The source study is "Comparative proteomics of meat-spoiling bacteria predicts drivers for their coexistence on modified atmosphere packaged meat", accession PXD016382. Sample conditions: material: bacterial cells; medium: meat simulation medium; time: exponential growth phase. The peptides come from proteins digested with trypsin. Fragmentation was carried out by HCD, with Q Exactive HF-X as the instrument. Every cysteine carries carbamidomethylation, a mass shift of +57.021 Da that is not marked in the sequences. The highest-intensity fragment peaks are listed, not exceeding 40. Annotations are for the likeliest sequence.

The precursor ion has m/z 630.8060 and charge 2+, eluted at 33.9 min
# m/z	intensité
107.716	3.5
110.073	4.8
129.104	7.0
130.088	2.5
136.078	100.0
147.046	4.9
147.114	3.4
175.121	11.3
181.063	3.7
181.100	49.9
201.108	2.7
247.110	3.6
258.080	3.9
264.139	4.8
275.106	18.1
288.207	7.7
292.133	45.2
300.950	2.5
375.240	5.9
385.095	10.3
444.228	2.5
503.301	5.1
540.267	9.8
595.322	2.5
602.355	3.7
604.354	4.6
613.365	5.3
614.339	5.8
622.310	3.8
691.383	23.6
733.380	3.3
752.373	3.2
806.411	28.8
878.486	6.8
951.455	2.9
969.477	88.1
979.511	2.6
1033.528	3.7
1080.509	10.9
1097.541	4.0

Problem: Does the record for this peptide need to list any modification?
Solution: No.

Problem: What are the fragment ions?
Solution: 175.121 y1 +R, 288.207 y2 +L, 375.240 y3 +S, 503.301 y4 +Q, 604.354 y5 +T, 691.383 y6 +S, 806.411 y7 +D, 969.477 y8 +Y, 1097.541 y9 +Q, 292.133 b2 +YQ, 1080.509 y9-17, 540.267 y9-18^2, 275.106 b2-17, 264.139 a2, 136.078 imm(Y)

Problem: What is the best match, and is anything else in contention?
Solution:
1) YQYDSTQSLR - secure, 99%

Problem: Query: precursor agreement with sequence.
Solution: The computed m/z is 630.7964; the error is therefore +15.2 ppm.

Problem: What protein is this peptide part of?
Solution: Heptaprenyl diphosphate synthase component II (hepT, A0A2X0QEN9, Brochothrix thermosphacta), residues 161 to 170; it is shared, with other genes numbering 1.

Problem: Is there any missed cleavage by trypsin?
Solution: None present.

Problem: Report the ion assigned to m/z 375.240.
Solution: Ion: y3. m/z: 375.240. Corresponds to the last 3 residues (SLR), charge 1+.